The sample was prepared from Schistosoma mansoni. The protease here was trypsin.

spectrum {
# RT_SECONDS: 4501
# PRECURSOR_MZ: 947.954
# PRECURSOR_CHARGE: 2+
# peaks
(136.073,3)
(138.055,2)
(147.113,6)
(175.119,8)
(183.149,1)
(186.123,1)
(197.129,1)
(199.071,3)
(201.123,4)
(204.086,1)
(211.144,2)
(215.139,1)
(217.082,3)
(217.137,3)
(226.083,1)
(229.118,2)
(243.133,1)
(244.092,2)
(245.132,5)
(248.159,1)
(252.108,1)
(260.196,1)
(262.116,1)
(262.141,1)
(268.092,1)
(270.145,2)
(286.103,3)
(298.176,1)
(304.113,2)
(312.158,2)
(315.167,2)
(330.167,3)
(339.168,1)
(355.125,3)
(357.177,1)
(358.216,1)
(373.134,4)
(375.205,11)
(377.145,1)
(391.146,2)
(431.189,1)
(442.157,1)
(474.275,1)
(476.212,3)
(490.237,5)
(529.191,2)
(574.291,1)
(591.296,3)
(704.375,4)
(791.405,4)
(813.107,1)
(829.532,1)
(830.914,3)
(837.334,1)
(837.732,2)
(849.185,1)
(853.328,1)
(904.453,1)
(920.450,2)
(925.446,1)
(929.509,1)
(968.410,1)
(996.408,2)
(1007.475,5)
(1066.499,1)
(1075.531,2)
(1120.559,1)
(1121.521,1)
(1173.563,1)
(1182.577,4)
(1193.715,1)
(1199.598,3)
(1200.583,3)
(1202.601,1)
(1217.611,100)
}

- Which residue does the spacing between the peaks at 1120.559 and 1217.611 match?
  The distance between the peaks is 97.052, which fits the residue mass of proline (P), 97.053.

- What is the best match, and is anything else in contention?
  SSSESSIPLSESTIGGSNR
Posterior probability: 0.98

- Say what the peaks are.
  y12 1217.611 | y1 175.119 | y5 490.237 | y10 1007.475 | y7 704.375 | b4-H2O 373.134 | internal SI 201.123 | y8 791.405 | internal SSE-H2O 286.103 | internal SE 217.082 | internal SE-H2O 199.071 | y12-NH3 1200.583 | internal LSE 330.167 | y12-H2O 1199.598 | b4 391.146 | internal IP 211.144 | internal SSE 304.113 | internal IGGS 315.167 | b3-H2O 244.092 | internal LSE-H2O 312.158 | y9 920.450 | internal TI 215.139 | y11 1120.559 | internal TI-H2O 197.129 | internal SIP 298.176 | internal IP-CO 183.149

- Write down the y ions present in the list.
  y1, y5, y7, y8, y9, y10, y11 and y12.

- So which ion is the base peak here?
  The m/z 1217.611 peak is y12, meaning the last 12 residues (PLSESTIGGSNR), charge 1+.